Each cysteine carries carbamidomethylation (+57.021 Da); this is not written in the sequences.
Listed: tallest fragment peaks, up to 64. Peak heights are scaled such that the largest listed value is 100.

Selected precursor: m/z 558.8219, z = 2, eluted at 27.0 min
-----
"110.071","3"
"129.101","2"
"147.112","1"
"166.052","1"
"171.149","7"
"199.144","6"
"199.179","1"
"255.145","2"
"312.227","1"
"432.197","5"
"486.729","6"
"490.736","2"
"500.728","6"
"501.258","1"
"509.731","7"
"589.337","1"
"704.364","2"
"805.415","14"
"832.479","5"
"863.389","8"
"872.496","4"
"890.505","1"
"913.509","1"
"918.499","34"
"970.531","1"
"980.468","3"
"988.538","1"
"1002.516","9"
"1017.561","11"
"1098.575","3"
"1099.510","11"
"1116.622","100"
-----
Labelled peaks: y1 = 147.112 | y5 = 589.337 | y6 = 704.364 | y7 = 805.415 | y8 = 918.499 | y9 = 1017.561 | b2 = 199.144 | b3 = 312.227 | b8 = 913.509 | b9 = 970.531 | y1-H2O = 129.101 | a2 = 171.149
Suggested sequence: VVITDRQTGK (0.99)
Molecular formula: C47H85N15O16
Monoisotopic mass: 1115.6299 Da
Precursor error: -0.6 ppm
Explained intensity: 31%
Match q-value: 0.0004

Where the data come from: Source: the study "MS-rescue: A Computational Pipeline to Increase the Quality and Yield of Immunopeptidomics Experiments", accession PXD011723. Organism: Homo sapiens. No protease was added before measurement. The instrument used was Orbitrap Fusion Lumos.